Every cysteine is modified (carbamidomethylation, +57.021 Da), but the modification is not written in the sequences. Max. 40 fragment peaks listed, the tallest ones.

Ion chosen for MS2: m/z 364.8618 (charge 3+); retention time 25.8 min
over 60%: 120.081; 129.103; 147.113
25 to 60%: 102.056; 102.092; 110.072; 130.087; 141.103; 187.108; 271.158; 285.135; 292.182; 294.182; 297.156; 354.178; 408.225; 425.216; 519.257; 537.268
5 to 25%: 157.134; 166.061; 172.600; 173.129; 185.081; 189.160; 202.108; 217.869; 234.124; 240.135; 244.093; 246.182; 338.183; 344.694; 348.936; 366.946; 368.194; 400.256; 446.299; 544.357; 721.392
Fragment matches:
129.103,y1-H2O+
120.081,F immonium
147.113,y1+
130.087,y1-NH3+
425.216,b3-H2O+
294.182,y2+
537.268,y4+
102.056,a1+
519.257,y4-H2O+
354.178,b2-H2O+
408.225,y3+
721.392,y6+
Peptide call: EK[GG]ALENFK, 0.99
Modifications: a diglycine remnant of ubiquitin on K2; Matched intensity: 46%; Protein match: Probable ATP-dependent RNA helicase DDX43 (DDX43, Q9NXZ2); Protein positions: 527-534; Organism: Homo sapiens; Residues whose order the peaks leave open: E1-K2, A3-L4

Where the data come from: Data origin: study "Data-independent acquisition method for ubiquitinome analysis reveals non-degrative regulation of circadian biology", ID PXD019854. The sample was obtained from Homo sapiens. The sample: strain: U2OS; material: cells; treatment: MG132 (proteasome inhibitor); dose: 10 µM; time: 4 h; medium: DMEM with 10% fetal bovine serum; extract: diGly (K-ε-GG) antibody enrichment; fraction: pool P2. Proteins were cut into peptides with trypsin. These are HCD spectra acquired on Q Exactive.